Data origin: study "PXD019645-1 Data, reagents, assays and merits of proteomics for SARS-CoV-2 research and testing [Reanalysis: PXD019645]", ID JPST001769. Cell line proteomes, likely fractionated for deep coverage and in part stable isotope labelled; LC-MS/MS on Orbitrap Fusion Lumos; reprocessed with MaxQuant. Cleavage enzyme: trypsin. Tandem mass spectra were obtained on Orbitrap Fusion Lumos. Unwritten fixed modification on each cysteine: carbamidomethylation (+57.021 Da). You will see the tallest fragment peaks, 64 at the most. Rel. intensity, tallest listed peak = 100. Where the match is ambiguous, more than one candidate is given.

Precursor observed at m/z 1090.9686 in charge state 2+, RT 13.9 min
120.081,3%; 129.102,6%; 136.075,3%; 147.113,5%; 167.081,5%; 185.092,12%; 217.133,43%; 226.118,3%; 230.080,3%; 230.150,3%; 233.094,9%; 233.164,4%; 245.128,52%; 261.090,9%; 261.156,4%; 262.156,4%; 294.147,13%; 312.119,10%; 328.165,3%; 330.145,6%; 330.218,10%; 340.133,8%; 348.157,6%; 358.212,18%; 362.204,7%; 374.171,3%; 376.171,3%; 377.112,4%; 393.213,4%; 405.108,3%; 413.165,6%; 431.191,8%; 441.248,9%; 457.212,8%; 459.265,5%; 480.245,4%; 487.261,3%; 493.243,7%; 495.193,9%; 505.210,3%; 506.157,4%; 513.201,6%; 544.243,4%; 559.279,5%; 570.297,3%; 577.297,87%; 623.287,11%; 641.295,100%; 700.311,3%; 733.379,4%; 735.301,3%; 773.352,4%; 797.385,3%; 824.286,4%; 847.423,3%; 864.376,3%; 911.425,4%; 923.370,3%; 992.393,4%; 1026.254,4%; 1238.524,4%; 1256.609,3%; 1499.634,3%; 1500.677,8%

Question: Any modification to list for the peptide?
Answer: Yes, record oxidation on M17.

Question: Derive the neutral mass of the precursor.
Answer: With 1.00728 as the proton mass, (m/z − 1.00728) × 2 = 2179.923 Da.

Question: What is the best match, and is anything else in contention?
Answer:
  EMPFITCDEFNGVPSYM[Oxidation]K [0.99]

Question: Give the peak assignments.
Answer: 120.081 -> imm. F, 129.102 -> y1-H2O, 136.075 -> imm. Y, 147.113 -> y1, 230.150 -> y2-CH4SO, 233.094 -> a2, 261.090 -> b2, 294.147 -> y2, 330.145 -> a3, 340.133 -> b3-H2O, 348.157 -> internal PSY, 358.212 -> internal PFI, 362.204 -> internal FIT, 376.171 -> internal MPF, 377.112 -> internal TCD, 393.213 -> y3-CH4SO, 405.108 -> internal CDE, 457.212 -> y3, 480.245 -> y4-CH4SO, 495.193 -> internal PSYM[Oxidation], 505.210 -> b4, 506.157 -> internal TCDE, 544.243 -> y4, 577.297 -> y5-CH4SO, 623.287 -> y5-H2O, 641.295 -> y5, 797.385 -> y7, 911.425 -> y8

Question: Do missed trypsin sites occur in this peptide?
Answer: No missed cleavages.

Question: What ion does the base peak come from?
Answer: The ion observed at m/z 641.295 is y5. It represents the last 5 residues (PSYMK), charge 1+.

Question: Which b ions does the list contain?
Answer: b2 and b4.

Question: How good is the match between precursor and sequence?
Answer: Theoretical m/z 1090.9705; mass error -1.7 ppm.